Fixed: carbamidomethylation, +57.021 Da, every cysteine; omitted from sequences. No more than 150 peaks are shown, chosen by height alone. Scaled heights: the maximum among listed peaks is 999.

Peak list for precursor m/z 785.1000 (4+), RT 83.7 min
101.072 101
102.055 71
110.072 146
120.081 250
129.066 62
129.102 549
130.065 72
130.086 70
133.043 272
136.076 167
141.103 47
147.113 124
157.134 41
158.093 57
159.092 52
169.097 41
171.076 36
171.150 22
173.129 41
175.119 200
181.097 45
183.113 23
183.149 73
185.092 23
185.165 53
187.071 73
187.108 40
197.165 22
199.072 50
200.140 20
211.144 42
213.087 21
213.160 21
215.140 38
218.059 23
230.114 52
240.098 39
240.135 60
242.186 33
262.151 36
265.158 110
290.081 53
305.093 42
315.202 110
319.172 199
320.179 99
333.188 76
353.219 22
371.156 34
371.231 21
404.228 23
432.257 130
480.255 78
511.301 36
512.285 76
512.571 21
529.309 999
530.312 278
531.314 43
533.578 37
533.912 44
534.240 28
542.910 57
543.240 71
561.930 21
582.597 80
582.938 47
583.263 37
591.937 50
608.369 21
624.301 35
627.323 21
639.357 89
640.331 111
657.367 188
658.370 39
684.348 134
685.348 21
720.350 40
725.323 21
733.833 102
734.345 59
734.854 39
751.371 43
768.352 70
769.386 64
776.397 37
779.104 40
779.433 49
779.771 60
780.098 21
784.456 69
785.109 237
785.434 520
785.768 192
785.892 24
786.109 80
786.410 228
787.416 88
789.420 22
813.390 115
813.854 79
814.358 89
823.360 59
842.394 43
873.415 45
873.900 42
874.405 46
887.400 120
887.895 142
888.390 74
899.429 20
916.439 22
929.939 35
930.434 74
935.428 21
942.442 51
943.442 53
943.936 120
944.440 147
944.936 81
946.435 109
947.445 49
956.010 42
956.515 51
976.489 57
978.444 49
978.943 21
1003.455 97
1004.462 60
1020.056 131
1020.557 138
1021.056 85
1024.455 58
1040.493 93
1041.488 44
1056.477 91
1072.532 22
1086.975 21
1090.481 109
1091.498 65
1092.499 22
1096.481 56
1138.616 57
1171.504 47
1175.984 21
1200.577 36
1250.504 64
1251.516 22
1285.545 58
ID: KLEYGGQTWHEHCFLCSGCEQPLGSR selected as M+1
Estimated confidence: 0.90
Could also be: n/a
Modifications: only the fixed ones; Chemical formula: C134H198N40O42S3; Intensity explained: 49%; Bonds covered: 18 of 25; Source protein: Four and a half LIM domains protein 3 (FHL3, Q13643); Organism: Homo sapiens; Precursor neutral mass: 3136.371 Da (M+1 peak); Residues the ladder does not order: K1-L2, Y4-Q7, T8-H10, E11-H12
What each peak is: 101.072 = imm. Q; 102.055 = imm. E; 110.072 = imm. H; 120.081 = imm. F; 133.043 = imm. C(cam); 136.076 = imm. Y; 158.093 = y1-NH3; 159.092 = imm. W; 175.119 = y1; 183.149 = int PL-CO; 211.144 = int PL; 218.059 = int GC; 230.114 = int QT; 242.186 = b2; 262.151 = y2; 265.158 = y5²⁺; 290.081 = int CE; 305.093 = int CSG; 319.172 = y3; 320.179 = y6-H2O²⁺; 353.219 = b3-H2O; 371.231 = b3; 432.257 = y4; 511.301 = y5-H2O; 512.285 = y5-NH3; 529.309 = y5; 530.312 = y5 isotope; 531.314 = y5 2nd isotope; 542.910 = b13³⁺; 543.240 = b13³⁺ isotope; 591.937 = b14³⁺; 639.357 = y6-H2O; 640.331 = y6-NH3; 657.367 = y6; 658.370 = y6 isotope; 725.323 = b12-NH3²⁺; 733.833 = b12²⁺; 769.386 = y7-NH3; 776.397 = b7; 813.854 = b13²⁺; 814.358 = b13²⁺ isotope; 887.400 = b14²⁺; 887.895 = b14²⁺ isotope; 888.390 = b14²⁺ 2nd isotope; 935.428 = b15-NH3²⁺; 943.936 = b15²⁺; 944.440 = b15²⁺ isotope; 944.936 = b15²⁺ 2nd isotope; 946.435 = y8; 947.445 = y8 isotope; 1003.455 = y9; 1004.462 = y9 isotope; 1086.975 = b18-H2O²⁺; 1090.481 = y10; 1175.984 = b19²⁺; 1200.577 = b10; 1250.504 = y11; 1251.516 = y11 isotope

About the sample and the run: Sample: Homo sapiens. The sample: material: peripheral blood mononuclear cells; treatment: inflammatory stimulation plus dexamethasone; extract: cytoplasmic proteins. Protein digestion was performed with trypsin. Dissociation method: HCD.